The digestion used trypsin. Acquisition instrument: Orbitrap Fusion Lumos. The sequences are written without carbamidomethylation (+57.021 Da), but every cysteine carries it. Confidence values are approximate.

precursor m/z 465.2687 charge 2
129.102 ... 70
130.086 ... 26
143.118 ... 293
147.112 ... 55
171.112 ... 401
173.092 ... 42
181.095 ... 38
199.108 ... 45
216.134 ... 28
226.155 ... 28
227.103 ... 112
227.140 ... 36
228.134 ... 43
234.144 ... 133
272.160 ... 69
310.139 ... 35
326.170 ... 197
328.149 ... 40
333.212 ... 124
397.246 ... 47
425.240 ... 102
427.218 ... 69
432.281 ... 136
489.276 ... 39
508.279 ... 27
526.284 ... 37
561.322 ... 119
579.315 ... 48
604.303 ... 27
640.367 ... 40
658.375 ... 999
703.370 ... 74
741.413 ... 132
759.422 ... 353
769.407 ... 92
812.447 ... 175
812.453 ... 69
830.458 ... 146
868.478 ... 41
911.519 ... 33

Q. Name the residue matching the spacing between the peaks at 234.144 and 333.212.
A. Difference 99.068, in line with valine (V) (residue mass 99.068).

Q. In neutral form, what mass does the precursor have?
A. It is 928.523 Da, since (m/z − 1.00728) × 2 gives that value.

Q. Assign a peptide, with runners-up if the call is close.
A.
1. VATPEVVSK | 0.99

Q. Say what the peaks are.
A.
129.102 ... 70 y1-H2O+
130.086 ... 26 y1-NH3+
143.118 ... 293 a2+
147.112 ... 55 y1+
171.112 ... 401 b2+
173.092 ... 42 int. AT
181.095 ... 38 int. TP-H2O
199.108 ... 45 int. TP
216.134 ... 28 y2-H2O+
226.155 ... 28 ?
227.103 ... 112 int. PE
227.140 ... 36 ?
228.134 ... 43 ?
234.144 ... 133 y2+
272.160 ... 69 b3+
310.139 ... 35 int. TPE-H2O
326.170 ... 197 int. PEV
328.149 ... 40 int. TPE
333.212 ... 124 y3+
397.246 ... 47 ?
425.240 ... 102 int. PEVV
427.218 ... 69 int. TPEV
432.281 ... 136 y4+
489.276 ... 39 ?
508.279 ... 27 ?
526.284 ... 37 ?
561.322 ... 119 y5+
579.315 ... 48 b6-H2O+
604.303 ... 27 ?
640.367 ... 40 y6-H2O+
658.375 ... 999 y6+
703.370 ... 74 ?
741.413 ... 132 y7-H2O+
759.422 ... 353 y7+
769.407 ... 92 ?
812.447 ... 175 ?
812.453 ... 69 y8-H2O+
830.458 ... 146 y8+
868.478 ... 41 ?
911.519 ... 33 ?

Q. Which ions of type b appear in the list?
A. b2 and b3.

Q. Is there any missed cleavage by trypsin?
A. Zero.